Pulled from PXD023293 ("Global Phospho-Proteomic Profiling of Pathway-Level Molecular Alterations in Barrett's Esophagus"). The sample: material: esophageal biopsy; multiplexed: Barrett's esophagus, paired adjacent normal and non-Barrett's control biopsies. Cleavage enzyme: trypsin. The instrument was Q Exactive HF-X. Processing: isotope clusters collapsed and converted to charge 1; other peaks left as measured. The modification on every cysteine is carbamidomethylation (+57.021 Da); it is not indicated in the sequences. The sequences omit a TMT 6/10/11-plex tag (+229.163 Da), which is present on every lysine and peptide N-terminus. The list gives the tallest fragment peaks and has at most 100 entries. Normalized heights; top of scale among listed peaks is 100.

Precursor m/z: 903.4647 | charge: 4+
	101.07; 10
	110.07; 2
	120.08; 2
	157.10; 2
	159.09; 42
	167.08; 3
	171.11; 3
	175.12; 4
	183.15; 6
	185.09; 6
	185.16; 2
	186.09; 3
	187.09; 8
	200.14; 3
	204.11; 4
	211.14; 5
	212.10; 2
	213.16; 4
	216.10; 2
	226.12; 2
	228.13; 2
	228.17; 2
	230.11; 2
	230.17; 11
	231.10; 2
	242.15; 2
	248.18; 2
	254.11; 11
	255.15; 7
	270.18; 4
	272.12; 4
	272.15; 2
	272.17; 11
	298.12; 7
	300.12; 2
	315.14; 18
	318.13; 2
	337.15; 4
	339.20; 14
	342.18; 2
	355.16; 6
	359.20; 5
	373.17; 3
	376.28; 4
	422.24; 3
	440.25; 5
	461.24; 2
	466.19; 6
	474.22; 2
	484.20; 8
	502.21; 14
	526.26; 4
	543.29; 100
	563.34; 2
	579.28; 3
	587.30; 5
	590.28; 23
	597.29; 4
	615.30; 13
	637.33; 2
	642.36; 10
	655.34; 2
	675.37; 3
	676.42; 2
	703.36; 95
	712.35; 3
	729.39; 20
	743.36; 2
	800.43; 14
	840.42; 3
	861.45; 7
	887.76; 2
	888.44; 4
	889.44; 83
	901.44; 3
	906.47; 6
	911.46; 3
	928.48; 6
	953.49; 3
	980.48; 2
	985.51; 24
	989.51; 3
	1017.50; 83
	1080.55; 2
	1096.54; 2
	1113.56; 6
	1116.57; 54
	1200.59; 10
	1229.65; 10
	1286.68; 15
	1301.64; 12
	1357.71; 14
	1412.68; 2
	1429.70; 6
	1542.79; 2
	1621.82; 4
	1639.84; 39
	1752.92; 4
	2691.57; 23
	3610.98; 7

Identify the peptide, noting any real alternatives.
ACELWQVLGAPSSTELPLQTSQGQASVPSSPR
How sure: high, 99%
Close rivals: none

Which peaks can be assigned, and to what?
ion	m/z
imm. Q	101.07
int PS-CO	157.10
imm. W	159.09
int PS-H2O	167.08
int LG	171.11
y1	175.12
int LP-CO	183.15
int PS	185.09
int VL-CO	185.16
int QG	186.09
int QV-CO	200.14
int LP	211.14
int QT-H2O	212.10
int VL	213.16
int SQ	216.10
int GAP	226.12
int QV	228.13
int QT	230.11
whole tag	230.17
int TE	231.10
int LQ	242.15
int PSS-H2O	254.11
y2-NH3	255.15
int VLG	270.18
int PSS	272.12
y5²⁺	272.15
y2	272.17
int STE-H2O	300.12
int WQ	315.14
int STE	318.13
int PLQ	339.20
y3-NH3	342.18
y3	359.20
int PSST	373.17
int PLQT	440.25
b2	461.24
int PSSTE	502.21
y5-NH3	526.26
y5	543.29
b3	590.28
int PSSTEL	615.30
y6	642.36
int PLQTSQ	655.34
a4	675.37
b4	703.36
y7	729.39
y8	800.43
a5	861.45
b5	889.44
y9-NH3	911.46
y9	928.48
y10	985.51
a6	989.51
b6	1017.50
y11-NH3	1096.54
y11	1113.56
b7	1116.57
y12	1200.59
b8	1229.65
b9	1286.68
y13	1301.64
b10	1357.71
y14-NH3	1412.68
y14	1429.70
y15	1542.79
y16-H2O	1621.82
y16	1639.84
y17	1752.92

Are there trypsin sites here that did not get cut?
The peptide contains none.

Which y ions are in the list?
y1, y2, y3, y5, y6, y7, y8, y9, y10, y11, y12, y13, y14, y15, y16 and y17.

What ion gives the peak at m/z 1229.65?
Ion: b8. m/z: 1229.65. Corresponds to the first 8 residues (ACELWQVL), charge 1+.

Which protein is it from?
Beta/gamma crystallin domain-containing protein 2 (CRYBG2, Q8N1P7), residues 325 to 356.